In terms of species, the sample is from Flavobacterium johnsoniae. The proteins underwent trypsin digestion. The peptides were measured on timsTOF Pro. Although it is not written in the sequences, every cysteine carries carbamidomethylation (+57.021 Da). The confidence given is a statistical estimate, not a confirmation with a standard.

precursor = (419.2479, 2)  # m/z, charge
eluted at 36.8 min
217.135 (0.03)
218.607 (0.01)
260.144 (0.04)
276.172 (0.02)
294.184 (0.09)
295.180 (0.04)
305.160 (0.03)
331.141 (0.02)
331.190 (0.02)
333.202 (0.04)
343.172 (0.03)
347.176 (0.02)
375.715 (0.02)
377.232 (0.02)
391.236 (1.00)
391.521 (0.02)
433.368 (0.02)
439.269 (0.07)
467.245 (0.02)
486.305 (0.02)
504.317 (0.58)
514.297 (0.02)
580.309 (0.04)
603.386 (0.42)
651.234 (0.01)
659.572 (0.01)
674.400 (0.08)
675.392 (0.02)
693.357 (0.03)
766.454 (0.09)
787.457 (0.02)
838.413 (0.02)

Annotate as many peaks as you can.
{"276.172": "y2-H2O", "294.184": "y2", "391.236": "y3", "504.317": "y4", "603.386": "y5", "766.454": "y6"}

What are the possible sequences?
{"AYVLPFK": 0.99}

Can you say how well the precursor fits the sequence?
The calculated m/z comes out at 419.2471, for an error of +1.9 ppm.

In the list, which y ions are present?
y2, y3, y4, y5 and y6.

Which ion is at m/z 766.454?
The peak at m/z 766.454 is y6: the last 6 residues (YVLPFK), charge 1+.